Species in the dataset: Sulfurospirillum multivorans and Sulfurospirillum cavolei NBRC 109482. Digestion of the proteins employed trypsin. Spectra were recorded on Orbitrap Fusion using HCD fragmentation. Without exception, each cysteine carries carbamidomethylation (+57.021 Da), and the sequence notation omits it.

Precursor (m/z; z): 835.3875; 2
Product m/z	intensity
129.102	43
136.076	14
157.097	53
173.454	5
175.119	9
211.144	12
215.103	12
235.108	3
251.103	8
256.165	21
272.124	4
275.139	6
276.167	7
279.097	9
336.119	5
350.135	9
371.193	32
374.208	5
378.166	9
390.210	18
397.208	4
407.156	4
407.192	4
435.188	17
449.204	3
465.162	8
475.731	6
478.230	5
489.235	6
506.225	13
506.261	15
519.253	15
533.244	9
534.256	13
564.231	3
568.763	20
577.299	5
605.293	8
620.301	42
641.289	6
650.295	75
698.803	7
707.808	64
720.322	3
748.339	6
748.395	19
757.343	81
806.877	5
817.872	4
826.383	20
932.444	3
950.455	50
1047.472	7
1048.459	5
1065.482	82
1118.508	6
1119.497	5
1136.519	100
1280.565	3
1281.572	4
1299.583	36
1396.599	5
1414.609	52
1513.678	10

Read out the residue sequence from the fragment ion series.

The precursor has m/z 835.3875 and charge 2+, which gives a neutral mass of 1668.760 Da.

y ladder, starting at 19.018 for water plus a proton, read from the C-terminus:
y1 175.119: +156.101 = R
y2 276.167: +101.048 = T
y3 390.210: +114.043 = N
y4 519.253: +129.043 = E
y5 620.301: +101.048 = T
y6 748.395: +128.094 = K
y8 950.455: +202.060 = possibly A + M, or D + S
y9 1065.482: +115.027 = D
y10 1136.519: +71.037 = A
y11 1299.583: +163.064 = Y
y12 1414.609: +115.026 = D
y13 1513.678: +99.069 = V
Last y -> MH+ (whole peptide): 156.09 = possibly R, or G + V

b series, N-terminal end first, starting from the mass of a proton (1.007):
b? 157.097: +156.090 = possibly R, or G + V
b? 256.165: +99.068 = V
b? 371.193: +115.028 = D
b? 534.256: +163.063 = Y
b? 605.293: +71.037 = A
b? 720.322: +115.029 = D
b? 1280.565: +560.243 = a stretch that the mass alone does not identify
Gap from the last b ion to MH+ - H2O: 371.19 = a stretch that the mass alone does not identify

So far the sequence reads [gap 156.090]VDYAD[gap 202.060]KTENTR, with masses in place of the unread parts.

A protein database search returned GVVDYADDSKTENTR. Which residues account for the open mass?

Gap 156.090 -> GV (156.090)
Gap 202.060 -> DS (202.059)
The peptide's calculated mass is 1668.759 Da.

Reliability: 99%
Annotation:
m/z 175.119: y1
m/z 276.167: y2
m/z 390.210: y3
m/z 519.253: y4
m/z 620.301: y5
m/z 748.395: y6
m/z 950.455: y8
m/z 475.731: y8++
m/z 1065.482: y9
m/z 533.244: y9++
m/z 1136.519: y10
m/z 568.763: y10++
m/z 1299.583: y11
m/z 650.295: y11++
m/z 1414.609: y12
m/z 707.808: y12++
m/z 1513.678: y13
m/z 757.343: y13++
m/z 806.877: y14++
m/z 157.097: b2
m/z 256.165: b3
m/z 371.193: b4
m/z 534.256: b5
m/z 605.293: b6
m/z 720.322: b7
m/z 1280.565: b12
m/z 932.444: y8-H2O
m/z 1047.472: y9-H2O
m/z 1048.459: y9-NH3
m/z 1118.508: y10-H2O
m/z 1119.497: y10-NH3
m/z 1281.572: y11-H2O
m/z 641.289: y11-H2O++
m/z 1396.599: y12-H2O
m/z 698.803: y12-H2O++
m/z 129.102: a2
m/z 506.261: a5
m/z 577.299: a6
m/z 826.383: p-H2O++
m/z 215.103: internal VD
m/z 235.108: internal YA
m/z 251.103: internal DY-CO
m/z 279.097: internal DY
m/z 350.135: internal DYA
m/z 378.166: internal VDY
m/z 449.204: internal VDYA
m/z 465.162: internal DYAD
m/z 136.076: immonium Y